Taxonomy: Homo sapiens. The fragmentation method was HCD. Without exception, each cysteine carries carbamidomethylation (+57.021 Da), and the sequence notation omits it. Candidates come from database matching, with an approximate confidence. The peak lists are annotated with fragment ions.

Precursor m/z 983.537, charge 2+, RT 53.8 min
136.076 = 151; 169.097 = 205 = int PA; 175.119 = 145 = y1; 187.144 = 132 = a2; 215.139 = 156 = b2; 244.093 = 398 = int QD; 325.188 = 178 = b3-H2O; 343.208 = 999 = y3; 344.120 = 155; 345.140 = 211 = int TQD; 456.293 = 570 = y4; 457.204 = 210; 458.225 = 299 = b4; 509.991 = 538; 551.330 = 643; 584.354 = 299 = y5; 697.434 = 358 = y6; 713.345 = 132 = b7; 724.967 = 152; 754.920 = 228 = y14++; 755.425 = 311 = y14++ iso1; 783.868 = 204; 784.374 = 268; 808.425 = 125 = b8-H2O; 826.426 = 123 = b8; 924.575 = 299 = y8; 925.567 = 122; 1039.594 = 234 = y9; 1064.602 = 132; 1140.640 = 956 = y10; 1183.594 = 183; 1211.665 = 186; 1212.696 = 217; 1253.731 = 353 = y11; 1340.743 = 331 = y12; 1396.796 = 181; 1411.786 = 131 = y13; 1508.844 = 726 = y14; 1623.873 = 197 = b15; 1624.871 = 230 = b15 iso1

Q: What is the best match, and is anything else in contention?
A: LTQDPASITDNLLQLPAR
Match confidence: almost certain

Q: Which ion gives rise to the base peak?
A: The ion y3 gives the peak at m/z 343.208; it corresponds to the last 3 residues (PAR), charge 1+.